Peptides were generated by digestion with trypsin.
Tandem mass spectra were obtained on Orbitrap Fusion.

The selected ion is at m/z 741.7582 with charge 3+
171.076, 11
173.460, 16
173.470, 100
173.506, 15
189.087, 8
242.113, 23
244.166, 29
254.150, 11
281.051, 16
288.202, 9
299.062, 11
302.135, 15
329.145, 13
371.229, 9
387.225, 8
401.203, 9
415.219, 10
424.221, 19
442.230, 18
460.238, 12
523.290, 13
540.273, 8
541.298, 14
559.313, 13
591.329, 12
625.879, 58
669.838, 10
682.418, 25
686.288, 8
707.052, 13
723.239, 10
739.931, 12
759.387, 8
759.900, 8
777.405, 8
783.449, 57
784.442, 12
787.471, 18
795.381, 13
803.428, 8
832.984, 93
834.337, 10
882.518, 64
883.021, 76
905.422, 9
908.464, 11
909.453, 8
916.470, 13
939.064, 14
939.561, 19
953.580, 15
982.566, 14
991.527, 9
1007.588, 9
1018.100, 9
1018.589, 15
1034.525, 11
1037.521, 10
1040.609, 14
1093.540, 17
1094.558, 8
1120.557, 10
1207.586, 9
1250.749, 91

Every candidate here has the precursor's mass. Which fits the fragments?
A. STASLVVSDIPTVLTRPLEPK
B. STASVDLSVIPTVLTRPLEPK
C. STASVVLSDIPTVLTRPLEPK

It's A: STASLVVSDIPTVLTRPLEPK. The matched b and y ions number 15 for A, 9 for B and 11 for C.

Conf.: 0.99
Peak assignments: 171.076 b2-H2O, 189.087 b2, 242.113 b3-H2O, 244.166 y2, 302.135 internal VSD, 329.145 b4-H2O, 371.229 internal ASLV, 401.203 internal VVSD, 415.219 internal VSDI, 442.230 b5-H2O, 460.238 b5, 541.298 b6-H2O, 559.313 b6, 625.879 y11^2, 682.418 y12^2, 739.931 y13^2, 783.449 y14^2, 832.984 y15^2, 882.518 y16^2, 883.021 y16^2 13C, 939.064 y17^2, 939.561 y17^2 13C, 953.580 y8, 982.566 y18^2, 1018.100 y19^2, 1250.749 y11